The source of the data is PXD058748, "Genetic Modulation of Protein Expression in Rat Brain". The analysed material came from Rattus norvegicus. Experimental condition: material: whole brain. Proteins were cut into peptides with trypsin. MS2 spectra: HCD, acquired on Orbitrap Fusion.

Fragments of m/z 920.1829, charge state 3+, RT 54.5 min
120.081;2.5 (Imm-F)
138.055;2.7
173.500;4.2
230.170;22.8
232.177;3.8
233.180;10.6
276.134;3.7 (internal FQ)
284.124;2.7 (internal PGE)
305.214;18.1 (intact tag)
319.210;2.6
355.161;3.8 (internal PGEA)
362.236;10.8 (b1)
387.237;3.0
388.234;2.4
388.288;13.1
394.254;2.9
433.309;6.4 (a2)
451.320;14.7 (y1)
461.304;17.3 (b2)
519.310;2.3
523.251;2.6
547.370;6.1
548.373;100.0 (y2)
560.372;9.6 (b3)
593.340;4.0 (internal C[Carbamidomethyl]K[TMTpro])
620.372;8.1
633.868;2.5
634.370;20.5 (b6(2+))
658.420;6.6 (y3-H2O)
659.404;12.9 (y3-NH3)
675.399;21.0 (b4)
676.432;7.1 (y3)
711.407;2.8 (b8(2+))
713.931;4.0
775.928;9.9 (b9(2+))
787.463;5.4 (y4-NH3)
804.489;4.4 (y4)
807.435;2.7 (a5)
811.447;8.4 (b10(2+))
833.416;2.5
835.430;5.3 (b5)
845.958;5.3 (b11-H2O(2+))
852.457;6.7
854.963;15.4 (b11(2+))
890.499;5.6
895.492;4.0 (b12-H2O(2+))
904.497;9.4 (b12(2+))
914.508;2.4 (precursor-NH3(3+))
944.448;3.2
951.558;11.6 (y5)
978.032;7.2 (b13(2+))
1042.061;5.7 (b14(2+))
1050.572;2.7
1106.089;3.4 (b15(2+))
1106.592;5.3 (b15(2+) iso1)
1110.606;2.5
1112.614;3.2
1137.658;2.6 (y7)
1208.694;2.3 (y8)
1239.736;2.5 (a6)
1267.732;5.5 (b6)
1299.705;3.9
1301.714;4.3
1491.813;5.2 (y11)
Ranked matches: {"[TMTpro]-GVVDC[Carbamidomethyl]K[TMTpro]PGEASVFQQPK[TMTpro]": "confident, 99%"}
Elemental formula: C104[13C]21H203N25[15N]6O35S
Monoisotopic mass: 2757.5305 Da
Mass error: -1.3 ppm
From protein: Exocyst complex component 2 (Exoc2, O54921)
Protein positions: 634-650
Organism: Rattus norvegicus
Neutral mass: 2757.527 Da